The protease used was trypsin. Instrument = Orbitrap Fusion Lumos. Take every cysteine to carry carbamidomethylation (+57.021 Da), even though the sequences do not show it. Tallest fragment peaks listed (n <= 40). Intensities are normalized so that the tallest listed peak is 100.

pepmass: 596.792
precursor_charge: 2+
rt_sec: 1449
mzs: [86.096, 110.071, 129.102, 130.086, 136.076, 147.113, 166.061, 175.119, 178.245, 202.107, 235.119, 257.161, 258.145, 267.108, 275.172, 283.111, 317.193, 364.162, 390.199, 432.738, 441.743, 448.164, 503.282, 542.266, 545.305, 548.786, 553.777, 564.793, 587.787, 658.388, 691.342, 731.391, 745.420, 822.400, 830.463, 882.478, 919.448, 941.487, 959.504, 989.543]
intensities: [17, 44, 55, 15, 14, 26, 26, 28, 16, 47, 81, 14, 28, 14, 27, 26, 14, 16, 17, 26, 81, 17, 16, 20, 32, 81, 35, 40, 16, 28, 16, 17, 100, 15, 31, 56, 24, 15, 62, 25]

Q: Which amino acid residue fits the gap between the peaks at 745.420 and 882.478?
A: The distance between the peaks is 137.058, which fits the residue mass of histidine (H), 137.059.

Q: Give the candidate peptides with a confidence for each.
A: M(ox)YHSIVEAAR
Confidence: 99%

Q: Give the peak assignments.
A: 86.096 (imm L/I), 110.071 (imm H), 136.076 (imm Y), 175.119 (y1), 283.111 (a2), 317.193 (y3), 432.738 (y8-18^2), 441.743 (y8^2), 448.164 (b3), 545.305 (y5), 564.793 (parent-64^2), 587.787 (parent-18^2), 658.388 (y6), 745.420 (y7), 882.478 (y8)

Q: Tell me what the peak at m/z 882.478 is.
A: The ion y8 gives the peak at m/z 882.478; it corresponds to the last 8 residues (HSIVEAAR), charge 1+.

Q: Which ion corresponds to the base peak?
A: m/z 745.420 is labelled y7, which refers to the last 7 residues (SIVEAAR), charge 1+.

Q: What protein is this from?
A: Uncharacterized protein (CUB97_09345, A0A2M8MB78), residues 145 to 154.